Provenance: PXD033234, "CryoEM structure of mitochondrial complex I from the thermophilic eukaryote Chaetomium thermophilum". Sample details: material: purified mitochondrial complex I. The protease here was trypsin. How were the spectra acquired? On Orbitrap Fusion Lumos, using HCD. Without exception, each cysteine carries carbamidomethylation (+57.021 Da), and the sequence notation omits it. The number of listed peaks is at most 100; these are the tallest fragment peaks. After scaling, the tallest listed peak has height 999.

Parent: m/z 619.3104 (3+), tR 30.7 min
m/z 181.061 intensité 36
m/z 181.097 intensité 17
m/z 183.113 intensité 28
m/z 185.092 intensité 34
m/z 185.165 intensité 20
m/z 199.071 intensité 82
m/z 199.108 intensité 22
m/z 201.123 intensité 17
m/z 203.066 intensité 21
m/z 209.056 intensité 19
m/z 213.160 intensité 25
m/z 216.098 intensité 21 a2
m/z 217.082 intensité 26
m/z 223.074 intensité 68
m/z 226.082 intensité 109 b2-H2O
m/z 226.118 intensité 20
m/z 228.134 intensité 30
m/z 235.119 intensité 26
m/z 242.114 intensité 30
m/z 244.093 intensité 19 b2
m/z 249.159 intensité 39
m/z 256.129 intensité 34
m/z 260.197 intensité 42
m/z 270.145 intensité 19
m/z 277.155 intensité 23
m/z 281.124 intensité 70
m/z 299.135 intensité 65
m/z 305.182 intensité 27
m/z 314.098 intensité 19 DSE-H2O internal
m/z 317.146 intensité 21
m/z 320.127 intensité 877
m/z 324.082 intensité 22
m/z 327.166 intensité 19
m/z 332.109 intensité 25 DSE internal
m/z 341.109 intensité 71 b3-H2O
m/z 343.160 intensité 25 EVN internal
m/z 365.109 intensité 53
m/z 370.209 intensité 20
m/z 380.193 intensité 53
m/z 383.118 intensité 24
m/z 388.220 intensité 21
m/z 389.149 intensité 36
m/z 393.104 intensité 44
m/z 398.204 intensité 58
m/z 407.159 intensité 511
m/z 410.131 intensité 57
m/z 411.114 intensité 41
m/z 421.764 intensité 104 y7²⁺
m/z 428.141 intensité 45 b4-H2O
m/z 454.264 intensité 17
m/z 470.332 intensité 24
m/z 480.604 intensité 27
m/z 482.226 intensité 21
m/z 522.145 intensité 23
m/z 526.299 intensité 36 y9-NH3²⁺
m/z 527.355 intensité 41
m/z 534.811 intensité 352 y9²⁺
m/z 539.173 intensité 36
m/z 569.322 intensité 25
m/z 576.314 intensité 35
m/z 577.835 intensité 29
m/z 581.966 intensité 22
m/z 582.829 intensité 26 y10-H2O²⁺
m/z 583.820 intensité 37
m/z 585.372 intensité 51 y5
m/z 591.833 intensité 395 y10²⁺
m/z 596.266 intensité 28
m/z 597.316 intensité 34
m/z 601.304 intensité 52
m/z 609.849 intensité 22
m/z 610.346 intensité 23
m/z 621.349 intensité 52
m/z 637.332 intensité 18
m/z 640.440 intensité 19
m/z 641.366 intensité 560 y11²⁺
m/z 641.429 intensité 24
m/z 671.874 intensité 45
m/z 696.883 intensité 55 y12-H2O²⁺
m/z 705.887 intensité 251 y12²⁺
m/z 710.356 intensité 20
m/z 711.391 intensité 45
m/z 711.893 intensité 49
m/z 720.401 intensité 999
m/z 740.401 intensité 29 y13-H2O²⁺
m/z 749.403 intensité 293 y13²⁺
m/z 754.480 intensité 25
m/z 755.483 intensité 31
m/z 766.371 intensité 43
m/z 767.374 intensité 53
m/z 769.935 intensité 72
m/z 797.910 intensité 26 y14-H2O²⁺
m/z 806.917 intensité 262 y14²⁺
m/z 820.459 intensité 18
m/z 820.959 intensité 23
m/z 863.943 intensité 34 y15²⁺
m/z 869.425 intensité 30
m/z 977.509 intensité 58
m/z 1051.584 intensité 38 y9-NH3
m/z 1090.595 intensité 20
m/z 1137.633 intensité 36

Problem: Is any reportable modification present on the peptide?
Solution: None to report.

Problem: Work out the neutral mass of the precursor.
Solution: 1854.909 Da, where the mass equals 3 times (m/z − 1.00728).

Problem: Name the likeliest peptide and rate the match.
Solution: ENDSEVNPETRPLLSR (almost certain, 99%)

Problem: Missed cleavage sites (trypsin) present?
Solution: Count: 0.

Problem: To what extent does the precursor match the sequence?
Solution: The m/z calculates to 619.3097, so the error is +1.2 ppm.